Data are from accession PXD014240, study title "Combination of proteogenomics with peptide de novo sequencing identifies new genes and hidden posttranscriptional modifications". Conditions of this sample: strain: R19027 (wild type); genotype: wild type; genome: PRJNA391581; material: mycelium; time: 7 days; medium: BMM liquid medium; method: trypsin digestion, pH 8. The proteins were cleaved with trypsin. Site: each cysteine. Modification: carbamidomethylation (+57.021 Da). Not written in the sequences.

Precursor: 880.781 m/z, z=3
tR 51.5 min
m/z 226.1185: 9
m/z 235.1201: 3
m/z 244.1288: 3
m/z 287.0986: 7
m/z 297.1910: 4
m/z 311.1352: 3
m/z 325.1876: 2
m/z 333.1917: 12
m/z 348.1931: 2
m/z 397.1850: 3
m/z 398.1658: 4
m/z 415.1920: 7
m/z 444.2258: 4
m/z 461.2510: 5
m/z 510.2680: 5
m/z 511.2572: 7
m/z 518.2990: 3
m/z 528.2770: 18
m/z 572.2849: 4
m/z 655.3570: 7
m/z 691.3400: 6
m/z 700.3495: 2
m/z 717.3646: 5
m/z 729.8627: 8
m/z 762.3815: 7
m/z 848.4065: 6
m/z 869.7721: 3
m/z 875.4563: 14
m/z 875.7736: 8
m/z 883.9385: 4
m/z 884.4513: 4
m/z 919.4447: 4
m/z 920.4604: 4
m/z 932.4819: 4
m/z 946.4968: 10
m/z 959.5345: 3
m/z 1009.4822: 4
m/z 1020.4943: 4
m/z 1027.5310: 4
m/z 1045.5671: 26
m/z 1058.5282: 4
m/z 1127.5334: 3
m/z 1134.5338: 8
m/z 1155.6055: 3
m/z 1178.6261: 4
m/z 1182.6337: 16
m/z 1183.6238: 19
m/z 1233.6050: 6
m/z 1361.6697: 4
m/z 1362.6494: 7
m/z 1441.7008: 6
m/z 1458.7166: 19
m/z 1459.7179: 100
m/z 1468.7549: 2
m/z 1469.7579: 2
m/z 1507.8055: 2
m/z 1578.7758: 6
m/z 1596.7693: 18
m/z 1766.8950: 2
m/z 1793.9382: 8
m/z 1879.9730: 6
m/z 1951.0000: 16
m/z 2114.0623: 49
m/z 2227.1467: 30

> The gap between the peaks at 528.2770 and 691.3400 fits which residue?
That is a gap of 163.0630, so it matches tyrosine (Y) (residue mass 163.0633).

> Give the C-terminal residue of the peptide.
Lysine [K].

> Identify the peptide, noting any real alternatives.
NGDKIYAIAVHPGAVNTAMQQQWK - 99%

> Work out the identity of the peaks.
1045.5671 -> b10, 1458.7166 -> y13, 528.2770 -> b5, 1182.6337 -> b11, 875.4563 -> b8, 333.1917 -> y2, 946.4968 -> b9, 226.1185 -> internal-PGA, 1134.5338 -> y9, 729.8627 -> y13^2+, 287.0986 -> b3, 415.1920 -> b4, 762.3815 -> b7, 1441.7008 -> y13-NH3, 691.3400 -> b6, 848.4065 -> y6, 1233.6050 -> y10, 717.3646 -> y5, 510.2680 -> b5-H2O, 461.2510 -> y3, 444.2258 -> y3-NH3, 1020.4943 -> y8, 398.1658 -> b4-NH3, 1361.6697 -> y12, 919.4447 -> y7, 572.2849 -> y4-NH3, 397.1850 -> b4-H2O, 348.1931 -> internal-IYA, 325.1876 -> internal-PGAV

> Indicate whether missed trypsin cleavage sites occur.
Total missed: 1 (after K4).

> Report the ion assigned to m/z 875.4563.
What appears at m/z 875.4563 is b8, namely the first 8 residues (NGDKIYAI), charge 1+.